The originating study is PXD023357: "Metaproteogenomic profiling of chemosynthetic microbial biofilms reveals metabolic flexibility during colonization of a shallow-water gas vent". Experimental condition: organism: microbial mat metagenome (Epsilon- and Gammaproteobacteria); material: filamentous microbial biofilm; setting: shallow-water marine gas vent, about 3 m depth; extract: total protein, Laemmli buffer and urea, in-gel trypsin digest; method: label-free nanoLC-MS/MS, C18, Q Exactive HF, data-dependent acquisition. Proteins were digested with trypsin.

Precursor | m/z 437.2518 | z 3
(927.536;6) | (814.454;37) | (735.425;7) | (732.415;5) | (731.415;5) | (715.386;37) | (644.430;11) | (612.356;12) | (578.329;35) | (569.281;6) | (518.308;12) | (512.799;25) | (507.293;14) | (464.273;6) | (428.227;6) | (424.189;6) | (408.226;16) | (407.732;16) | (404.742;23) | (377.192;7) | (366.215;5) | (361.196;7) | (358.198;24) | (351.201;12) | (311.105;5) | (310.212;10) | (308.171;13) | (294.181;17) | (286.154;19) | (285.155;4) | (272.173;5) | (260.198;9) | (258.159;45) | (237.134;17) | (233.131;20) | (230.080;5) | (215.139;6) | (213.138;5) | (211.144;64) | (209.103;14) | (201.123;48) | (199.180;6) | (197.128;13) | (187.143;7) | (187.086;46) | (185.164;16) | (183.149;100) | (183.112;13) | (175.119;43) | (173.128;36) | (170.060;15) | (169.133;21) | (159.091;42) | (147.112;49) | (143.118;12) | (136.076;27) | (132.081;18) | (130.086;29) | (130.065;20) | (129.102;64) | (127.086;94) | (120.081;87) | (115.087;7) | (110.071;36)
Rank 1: VWPIVHAVNFK
Assignment confidence: 0.98
Mods: none
Mass error: -0.5 ppm
Explained intensity: 45%
Bonds covered: 9 of 10
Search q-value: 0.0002
Precursor neutral mass: 1308.734 Da
Order not fixed by the main ion series: V1-W2
Interpreted peaks: 147.112 = y1; 294.181 = y2; 408.226 = y3; 507.293 = y4; 578.329 = y5; 715.386 = y6; 358.198 = y6 2+; 814.454 = y7; 407.732 = y7 2+; 927.536 = y8; 464.273 = y8 2+; 512.799 = y9 2+; 286.154 = b2; 732.415 = b6; 129.102 = y1-H2O; 130.086 = y1-NH3; 258.159 = a2; 285.155 = internal AVN; 308.171 = internal VHA; 310.212 = internal PIV; 518.308 = internal PIVHA; 110.071 = imm(H); 120.081 = imm(F); 159.091 = imm(W)